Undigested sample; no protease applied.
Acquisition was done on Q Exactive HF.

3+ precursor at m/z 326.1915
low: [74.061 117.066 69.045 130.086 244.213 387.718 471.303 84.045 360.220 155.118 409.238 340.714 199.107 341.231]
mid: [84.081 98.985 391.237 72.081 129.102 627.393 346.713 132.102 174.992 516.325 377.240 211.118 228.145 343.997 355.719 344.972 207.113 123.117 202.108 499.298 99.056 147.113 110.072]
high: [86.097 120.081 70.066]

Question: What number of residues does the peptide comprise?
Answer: Its length is 9 residues.

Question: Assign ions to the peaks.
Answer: 132.10 -> y1, 228.15 -> b2, 341.23 -> b3, 499.30 -> b5, 627.39 -> b6, 387.72 -> b7(2+), 211.12 -> b2-17, 471.30 -> a5, 84.08 -> imm K-17, 86.10 -> imm L/I

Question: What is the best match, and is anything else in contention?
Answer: ARLSAKM[+15.9949]AL
Match probability: 99%

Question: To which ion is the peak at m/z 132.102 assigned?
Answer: The peak at m/z 132.102 belongs to y1, i.e. the last residue (L), charge 1+.

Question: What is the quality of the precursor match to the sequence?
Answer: The calculated m/z is 326.1918, so the error is -0.9 ppm.

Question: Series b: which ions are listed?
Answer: b2, b3, b5, b6 and b7.